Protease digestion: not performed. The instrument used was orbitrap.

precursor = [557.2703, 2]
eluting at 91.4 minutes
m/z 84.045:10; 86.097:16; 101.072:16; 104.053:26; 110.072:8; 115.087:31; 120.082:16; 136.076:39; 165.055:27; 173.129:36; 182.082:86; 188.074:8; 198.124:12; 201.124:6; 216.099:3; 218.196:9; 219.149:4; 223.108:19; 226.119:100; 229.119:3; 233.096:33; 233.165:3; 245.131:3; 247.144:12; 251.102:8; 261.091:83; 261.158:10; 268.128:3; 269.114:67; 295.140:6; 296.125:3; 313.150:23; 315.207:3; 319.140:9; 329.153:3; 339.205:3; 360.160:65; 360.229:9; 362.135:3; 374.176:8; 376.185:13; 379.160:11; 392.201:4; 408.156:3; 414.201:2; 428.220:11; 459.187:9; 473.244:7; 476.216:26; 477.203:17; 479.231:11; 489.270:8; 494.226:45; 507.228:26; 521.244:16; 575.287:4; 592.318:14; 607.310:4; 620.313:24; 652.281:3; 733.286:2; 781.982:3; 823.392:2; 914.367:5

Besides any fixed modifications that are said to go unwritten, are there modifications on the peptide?
No, there is none to report.

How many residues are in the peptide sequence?
A total of 9 residues.

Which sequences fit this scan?
MEVFLPQSY - 0.99

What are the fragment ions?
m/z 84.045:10 immonium E-H2O; 86.097:16 immonium L/I; 101.072:16 immonium Q; 104.053:26 immonium M; 110.072:8 ?; 115.087:31 ?; 120.082:16 immonium F; 136.076:39 immonium Y; 165.055:27 ?; 173.129:36 ?; 182.082:86 y1; 188.074:8 ?; 198.124:12 internal PQ-CO; 201.124:6 internal EV-CO; 216.099:3 internal QS; 218.196:9 ?; 219.149:4 internal VF-CO; 223.108:19 ?; 226.119:100 internal PQ; 229.119:3 internal EV; 233.096:33 a2; 233.165:3 internal FL-CO; 245.131:3 ?; 247.144:12 internal VF; 251.102:8 y2-H2O; 261.091:83 b2; 261.158:10 internal FL; 268.128:3 ?; 269.114:67 y2; 295.140:6 internal PQS-H2O; 296.125:3 ?; 313.150:23 internal PQS; 315.207:3 ?; 319.140:9 ?; 329.153:3 ?; 339.205:3 internal LPQ; 360.160:65 b3; 360.229:9 internal VFL; 362.135:3 ?; 374.176:8 ?; 376.185:13 internal EVF; 379.160:11 y3-H2O; 392.201:4 ?; 408.156:3 ?; 414.201:2 ?; 428.220:11 ?; 459.187:9 ?; 473.244:7 ?; 476.216:26 y4-H2O; 477.203:17 y4-NH3; 479.231:11 a4; 489.270:8 internal EVFL; 494.226:45 y4; 507.228:26 b4; 521.244:16 ?; 575.287:4 ?; 592.318:14 a5; 607.310:4 y5; 620.313:24 b5; 652.281:3 ?; 733.286:2 ?; 781.982:3 ?; 823.392:2 ?; 914.367:5 ?

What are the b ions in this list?
b2, b3, b4 and b5.

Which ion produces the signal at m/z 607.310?
m/z 607.310 is identified as y5, representing the last 5 residues (LPQSY), charge 1+.

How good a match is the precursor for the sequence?
The m/z calculates to 557.2679, so the error is +4.3 ppm.